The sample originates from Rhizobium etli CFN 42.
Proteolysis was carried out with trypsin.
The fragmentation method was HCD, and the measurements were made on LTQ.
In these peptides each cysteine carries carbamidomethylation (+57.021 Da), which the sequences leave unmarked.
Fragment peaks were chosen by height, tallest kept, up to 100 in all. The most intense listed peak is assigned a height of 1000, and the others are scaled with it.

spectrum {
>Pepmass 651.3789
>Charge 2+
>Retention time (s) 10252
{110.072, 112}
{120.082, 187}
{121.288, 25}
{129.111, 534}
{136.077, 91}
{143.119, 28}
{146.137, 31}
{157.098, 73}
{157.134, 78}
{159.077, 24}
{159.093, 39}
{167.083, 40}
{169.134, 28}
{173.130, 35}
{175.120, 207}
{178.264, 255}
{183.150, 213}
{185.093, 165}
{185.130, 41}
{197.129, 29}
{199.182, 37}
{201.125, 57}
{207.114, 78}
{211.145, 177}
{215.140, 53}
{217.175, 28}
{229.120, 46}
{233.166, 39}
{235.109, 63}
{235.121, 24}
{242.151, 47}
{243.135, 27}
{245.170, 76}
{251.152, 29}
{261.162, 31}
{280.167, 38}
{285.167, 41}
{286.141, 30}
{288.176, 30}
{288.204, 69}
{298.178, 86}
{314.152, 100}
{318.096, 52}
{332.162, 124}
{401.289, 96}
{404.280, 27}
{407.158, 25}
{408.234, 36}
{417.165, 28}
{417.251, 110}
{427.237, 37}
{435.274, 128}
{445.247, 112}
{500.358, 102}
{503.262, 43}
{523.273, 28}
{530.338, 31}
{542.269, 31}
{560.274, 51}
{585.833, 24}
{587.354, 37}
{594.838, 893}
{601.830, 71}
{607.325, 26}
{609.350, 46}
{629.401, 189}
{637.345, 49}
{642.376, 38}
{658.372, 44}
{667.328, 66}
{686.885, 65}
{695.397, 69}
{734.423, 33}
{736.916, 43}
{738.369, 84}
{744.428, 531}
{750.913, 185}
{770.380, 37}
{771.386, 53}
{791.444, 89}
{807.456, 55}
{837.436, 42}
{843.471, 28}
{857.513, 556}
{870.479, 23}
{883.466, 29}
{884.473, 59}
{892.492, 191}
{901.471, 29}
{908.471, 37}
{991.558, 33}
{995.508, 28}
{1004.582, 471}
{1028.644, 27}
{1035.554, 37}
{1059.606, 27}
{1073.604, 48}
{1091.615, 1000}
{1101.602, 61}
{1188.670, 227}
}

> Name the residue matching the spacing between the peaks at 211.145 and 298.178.
The gap comes to 87.033. The residue that fits is serine (S), residue mass 87.032.

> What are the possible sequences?
LPSFLDEVILR, probability 0.99

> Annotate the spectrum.
ion	m/z
y9	1091.615
y10^2	594.838
y7	857.513
y6	744.428
y8	1004.582
y10	1188.670
a2	183.150
y1	175.120
y5	629.401
Imm-F	120.082
b2	211.145
int. PS	185.093
int. PSF	332.162
b4	445.247
a4	417.251
y4	500.358
int. PSF-H2O	314.152
y3	401.289
b3	298.178
int. SF-CO	207.114
int. PS-CO	157.098
y2	288.204
int. SF	235.109
int. LD-CO	201.125
int. PSFLD	560.274
y9-H2O	1073.604
int. LD	229.120
int. PS-H2O	167.083
int. FL-CO	233.166
b3-H2O	280.167
parent-H2O^2	642.376
b4-H2O	427.237
int. FL	261.162
b8	901.471
b8-H2O	883.466
y10-H2O^2	585.833